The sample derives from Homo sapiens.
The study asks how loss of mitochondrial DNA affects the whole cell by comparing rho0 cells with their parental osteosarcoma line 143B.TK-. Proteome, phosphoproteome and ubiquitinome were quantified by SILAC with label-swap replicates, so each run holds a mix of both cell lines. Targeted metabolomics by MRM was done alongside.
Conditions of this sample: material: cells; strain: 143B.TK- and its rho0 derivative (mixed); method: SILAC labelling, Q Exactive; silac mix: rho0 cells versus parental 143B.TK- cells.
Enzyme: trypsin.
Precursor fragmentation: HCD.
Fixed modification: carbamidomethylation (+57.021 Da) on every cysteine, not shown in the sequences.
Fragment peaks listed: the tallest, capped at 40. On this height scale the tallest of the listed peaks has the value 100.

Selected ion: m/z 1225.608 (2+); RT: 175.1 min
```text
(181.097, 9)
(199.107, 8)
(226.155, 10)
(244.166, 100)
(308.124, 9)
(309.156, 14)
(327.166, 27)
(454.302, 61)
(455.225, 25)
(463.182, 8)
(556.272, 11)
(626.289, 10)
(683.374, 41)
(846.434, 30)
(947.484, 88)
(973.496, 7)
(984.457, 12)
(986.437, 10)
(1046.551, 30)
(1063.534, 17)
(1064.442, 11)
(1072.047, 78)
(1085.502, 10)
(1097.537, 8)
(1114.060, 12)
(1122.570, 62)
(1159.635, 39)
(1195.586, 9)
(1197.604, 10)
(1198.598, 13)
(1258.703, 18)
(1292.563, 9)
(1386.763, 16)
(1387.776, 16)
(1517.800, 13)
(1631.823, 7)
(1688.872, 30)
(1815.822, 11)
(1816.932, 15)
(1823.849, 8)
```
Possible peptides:
1) [+43.0058]-YTPTQQGNMQVLVTYGGDPIPK (confidence 0.99)
Chemical formula: C108H168N28O35S; Bonds covered: 14 of 21; Protein's organism: Homo sapiens; Neutral mass: 2449.201 Da; Residues whose order the peaks leave open: P3-Q5, G7-N8, G16-D18, P19-I20, P21-K22
Annotated peaks:
y2 244.166
y4 454.302
y7 683.374
y8 846.434
y9 947.484
y10 1046.551
y11 1159.635
y12 1258.703
y13 1386.763
y14 1517.800
y16 1688.872
y17 1816.932
y20++ 1072.047
y21++ 1122.570
b2 308.124
b9 1064.442
y2-H2O 226.155
y20-NH3++ 1063.534
y21-NH3++ 1114.060
internal-TP-H2O 181.097
internal-TP 199.107
internal-PTQ-H2O 309.156
internal-PTQ 327.166
internal-PTQQ 455.225
internal-PTQQGN 626.289
y13 iso1 1387.776